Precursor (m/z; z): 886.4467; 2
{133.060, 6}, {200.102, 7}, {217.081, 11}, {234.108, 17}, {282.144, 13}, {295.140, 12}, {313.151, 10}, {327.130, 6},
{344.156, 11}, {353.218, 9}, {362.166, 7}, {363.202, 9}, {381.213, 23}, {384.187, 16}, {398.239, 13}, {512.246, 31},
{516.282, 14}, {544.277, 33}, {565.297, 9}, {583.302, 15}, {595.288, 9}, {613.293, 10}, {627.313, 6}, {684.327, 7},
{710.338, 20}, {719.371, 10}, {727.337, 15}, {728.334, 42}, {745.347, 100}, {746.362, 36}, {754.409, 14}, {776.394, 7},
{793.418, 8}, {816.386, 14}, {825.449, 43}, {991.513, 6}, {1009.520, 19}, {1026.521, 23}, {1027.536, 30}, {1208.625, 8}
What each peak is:
m/z 133.060: y1
m/z 234.108: y2
m/z 362.166: y3
m/z 745.347: y8
m/z 816.386: y9
m/z 1026.521: y11
m/z 583.302: b6
m/z 746.362: b7
m/z 1027.536: b10
m/z 217.081: y2-NH3
m/z 344.156: y3-H2O
m/z 727.337: y8-H2O
m/z 282.144: b3-H2O
m/z 565.297: b6-H2O
m/z 1009.520: b10-H2O
m/z 200.102: internal AQ
m/z 313.151: internal APGS
m/z 381.213: internal PPSV
m/z 384.187: internal PGSAA
m/z 512.246: internal PGSAAQ
m/z 544.277: internal PPSVY
Leading candidate: TTPPSVYPLAPGSAAQTN
P(correct): 90%
Next best: none close
PTMs: none
Calculated mass: 1770.8788 Da
Mass error: +0.0 ppm
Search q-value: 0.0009
Measured neutral mass: 1770.879 Da

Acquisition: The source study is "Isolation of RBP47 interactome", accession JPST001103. The biological material was derived from Arabidopsis thaliana. Experimental condition: material: leaf; extract: anti-GFP immunoprecipitate, on-bead tryptic digest. Digestion of the proteins employed trypsin. The experiment used LTQ Orbitrap as its mass spectrometer.